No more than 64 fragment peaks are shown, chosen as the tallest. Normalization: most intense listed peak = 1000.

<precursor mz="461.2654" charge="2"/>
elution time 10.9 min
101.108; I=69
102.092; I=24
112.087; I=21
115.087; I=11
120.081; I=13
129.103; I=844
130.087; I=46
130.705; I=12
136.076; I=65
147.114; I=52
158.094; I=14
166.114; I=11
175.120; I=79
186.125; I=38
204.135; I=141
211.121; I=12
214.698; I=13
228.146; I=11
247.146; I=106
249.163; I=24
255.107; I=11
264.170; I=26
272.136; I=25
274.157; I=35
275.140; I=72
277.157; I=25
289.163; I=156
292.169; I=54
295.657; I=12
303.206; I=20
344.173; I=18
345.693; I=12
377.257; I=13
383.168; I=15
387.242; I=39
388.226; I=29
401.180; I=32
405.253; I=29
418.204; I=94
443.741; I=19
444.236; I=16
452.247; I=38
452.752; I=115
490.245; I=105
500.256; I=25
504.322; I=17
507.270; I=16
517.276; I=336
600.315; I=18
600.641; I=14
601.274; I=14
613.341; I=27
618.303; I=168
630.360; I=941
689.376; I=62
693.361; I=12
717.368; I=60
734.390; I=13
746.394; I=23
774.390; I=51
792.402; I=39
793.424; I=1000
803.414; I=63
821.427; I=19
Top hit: KYLVENR
Confidence: high
Annotation:
- 793.42: y6
- 630.36: y5
- 517.28: y4
- 289.16: y2
- 452.75: precursor-NH3 2+
- 418.20: y3
- 175.12: y1
- 275.14: b2-NH3
- 101.11: a1
- 136.08: immonium Y
- 292.17: b2
- 387.24: b3-H2O
- 274.16: b2-H2O
- 401.18: y3-NH3
- 405.25: b3
- 388.23: b3-NH3
- 264.17: a2
- 277.16: int YL
- 272.14: y2-NH3
- 249.16: int YL-CO
- 112.09: immonium R-NH3
- 504.32: b4
- 158.09: y1-NH3
- 377.26: a3

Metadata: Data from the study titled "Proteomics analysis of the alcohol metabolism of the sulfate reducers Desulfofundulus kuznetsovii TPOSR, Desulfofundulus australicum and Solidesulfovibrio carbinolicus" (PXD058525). Mid-exponential cells pelleted, sonicated, reduced (DTT), urea-denatured, acrylamide-alkylated, protein aggregation capture on magnetic beads, on-bead trypsin digestion, C8 cleanup; label-free nLC-MS/MS on Orbitrap Exploris 480. The sample: material: cells; genotype: wild type; treatment: electron donor: methanol; dose: 20 mM; medium: sulfate basal medium with cobalt and vitamin B12; time: mid-exponential phase. Proteins were proteolysed with trypsin. Recorded with HCD fragmentation (instrument: Orbitrap Exploris 480).